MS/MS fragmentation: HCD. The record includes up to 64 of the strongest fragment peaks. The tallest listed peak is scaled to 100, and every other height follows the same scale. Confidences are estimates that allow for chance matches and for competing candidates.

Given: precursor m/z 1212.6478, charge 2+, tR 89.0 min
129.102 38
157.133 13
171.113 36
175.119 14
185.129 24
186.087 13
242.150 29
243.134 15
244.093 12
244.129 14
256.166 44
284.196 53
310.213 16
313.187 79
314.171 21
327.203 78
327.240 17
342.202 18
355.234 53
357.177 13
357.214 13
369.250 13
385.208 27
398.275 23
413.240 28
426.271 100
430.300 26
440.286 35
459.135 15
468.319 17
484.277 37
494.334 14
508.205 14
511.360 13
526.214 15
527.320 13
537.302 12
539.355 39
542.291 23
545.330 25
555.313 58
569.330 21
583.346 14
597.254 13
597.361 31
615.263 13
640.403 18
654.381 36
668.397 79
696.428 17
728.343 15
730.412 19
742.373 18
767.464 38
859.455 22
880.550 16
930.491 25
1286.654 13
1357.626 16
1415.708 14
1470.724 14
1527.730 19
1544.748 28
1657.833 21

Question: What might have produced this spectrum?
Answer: VAIAALEVLEEENLAENADKLGI
Est. probability: 99%

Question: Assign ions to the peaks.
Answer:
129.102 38 unknown
157.133 13 unknown
171.113 36 b2
175.119 14 unknown
185.129 24 unknown
186.087 13 unknown
242.150 29 unknown
243.134 15 unknown
244.093 12 unknown
244.129 14 unknown
256.166 44 internal AIA
284.196 53 b3
310.213 16 unknown
313.187 79 unknown
314.171 21 internal ALE
327.203 78 internal AIAA
327.240 17 a4
342.202 18 internal LEV
355.234 53 b4
357.177 13 internal ENL
357.214 13 internal DKL
369.250 13 internal IAAL
385.208 27 internal AALE
398.275 23 a5
413.240 28 internal ALEV
426.271 100 b5
430.300 26 y4
440.286 35 unknown
459.135 15 unknown
468.319 17 unknown
484.277 37 unknown
494.334 14 unknown
508.205 14 unknown
511.360 13 a6
526.214 15 unknown
527.320 13 y5-H2O
537.302 12 unknown
539.355 39 b6
542.291 23 unknown
545.330 25 y5
555.313 58 unknown
569.330 21 unknown
583.346 14 unknown
597.254 13 unknown
597.361 31 unknown
615.263 13 unknown
640.403 18 a7
654.381 36 unknown
668.397 79 b7
696.428 17 unknown
728.343 15 unknown
730.412 19 y7
742.373 18 unknown
767.464 38 b8
859.455 22 y8
880.550 16 b9
930.491 25 y9
1286.654 13 y12
1357.626 16 unknown
1415.708 14 y13
1470.724 14 unknown
1527.730 19 y14-NH3
1544.748 28 y14
1657.833 21 y15

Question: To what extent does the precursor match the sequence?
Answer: The deviation from the calculated m/z of 1212.6470 is +0.6 ppm.

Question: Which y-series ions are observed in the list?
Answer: y4, y5, y7, y8, y9, y12, y13, y14 and y15.

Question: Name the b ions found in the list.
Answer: b2, b3, b4, b5, b6, b7, b8 and b9.

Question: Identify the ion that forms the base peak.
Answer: Ion: b5. m/z: 426.271. Corresponds to the first 5 residues (VAIAA), charge 1+.